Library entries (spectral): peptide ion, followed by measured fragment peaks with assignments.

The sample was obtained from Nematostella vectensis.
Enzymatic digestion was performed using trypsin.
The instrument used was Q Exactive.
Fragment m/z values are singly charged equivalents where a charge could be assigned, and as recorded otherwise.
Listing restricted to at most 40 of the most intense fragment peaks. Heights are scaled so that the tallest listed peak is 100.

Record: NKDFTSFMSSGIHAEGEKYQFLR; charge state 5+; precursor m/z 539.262
- 191.085 <4>
- 203.118 <8>
- 207.113 <8> internal SF-CO
- 226.118 <3> b2-NH3
- 235.108 <4> internal SF
- 251.121 <7>
- 317.181 <2>
- 435.272 <6> y3
- 505.241 <3> b4
- 545.318 <5> y4-H2O
- 563.330 <10> y4
- 588.281 <3> b5-H2O
- 606.286 <4> b5
- 614.860 <4>
- 675.308 <8> b6-H2O
- 693.318 <10> b6
- 726.394 <16> y5
- 729.906 <4>
- 840.387 <10> b7
- 854.489 <7> y6
- 868.372 <4>
- 1040.555 <10> y8
- 1169.589 <5>
- 1169.599 <7> y9
- 1240.632 <24> y10
- 1357.757 <11>
- 1377.689 <47> y11
- 1442.789 <10>
- 1490.769 <4> y12
- 1547.796 <25> y13
- 1600.831 <5>
- 1617.820 <4>
- 1634.827 <41> y14
- 1685.843 <3>
- 1703.843 <10> y15-H2O
- 1721.859 <100> y15
- 1731.840 <3>
- 1731.854 <3>
- 1834.883 <4> y16-H2O
- 1852.898 <26> y16
Est. probability: 99%

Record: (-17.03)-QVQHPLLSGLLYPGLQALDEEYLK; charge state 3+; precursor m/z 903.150
- 223.036 <2>
- 227.103 <2>
- 240.171 <3>
- 242.150 <9> internal LQ
- 252.919 <3>
- 260.198 <2> y2
- 266.079 <3>
- 268.166 <7> internal PGL
- 396.225 <8> internal PGLQ
- 448.236 <2>
- 467.262 <6> internal PGLQA
- 468.247 <2>
- 471.126 <3>
- 476.224 <3> b4
- 491.707 <2>
- 681.340 <6> y5
- 686.362 <6> b6
- 694.449 <2>
- 695.368 <2>
- 796.371 <9> y6
- 799.441 <9> b7
- 886.474 <3> b8
- 909.455 <16> y7
- 943.493 <23> b9
- 980.491 <19> y8
- 1028.572 <3>
- 1056.583 <33> b10
- 1091.532 <3> y9-NH3
- 1108.561 <10> y9
- 1117.562 <2>
- 1169.668 <52> b11
- 1171.658 <3>
- 1221.639 <2> y10
- 1278.657 <11> y11
- 1304.726 <2> a12
- 1332.724 <21> b12
- 1334.721 <3>
- 1375.706 <100> y12
- 1538.772 <7> y13
- 1910.935 <5>
Est. probability: 99%

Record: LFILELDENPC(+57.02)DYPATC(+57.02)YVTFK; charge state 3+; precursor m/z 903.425
- 201.123 <7> internal VT
- 213.159 <3>
- 215.139 <2> internal LE-CO
- 216.098 <5>
- 227.176 <3> internal IL
- 228.134 <5>
- 233.165 <15> a2
- 243.133 <5> internal LE
- 258.090 <2> internal PC(+57.02)
- 261.160 <24> b2
- 282.109 <2>
- 284.124 <3>
- 285.156 <6>
- 294.182 <7> y2
- 327.204 <3>
- 356.218 <3> internal ILE
- 373.118 <24> internal PC(+57.02)D
- 374.244 <13> b3
- 395.225 <9> y3
- 487.163 <6> internal NPC(+57.02)D
- 503.285 <7> internal FILE
- 508.182 <3>
- 536.182 <5> internal PC(+57.02)DY
- 558.208 <3>
- 588.373 <2> a5
- 616.369 <8> b5
- 657.351 <5> y5
- 817.384 <4> y6
- 918.432 <10> y7
- 923.474 <3>
- 973.520 <5> b8
- 989.479 <12> y8
- 1086.529 <100> y9
- 1249.604 <7> y10
- 1250.589 <3>
- 1362.683 <3>
- 1364.617 <3> y11
- 1367.647 <3>
- 1621.707 <16> y13
- 2727.408 <5>
Est. probability: 98%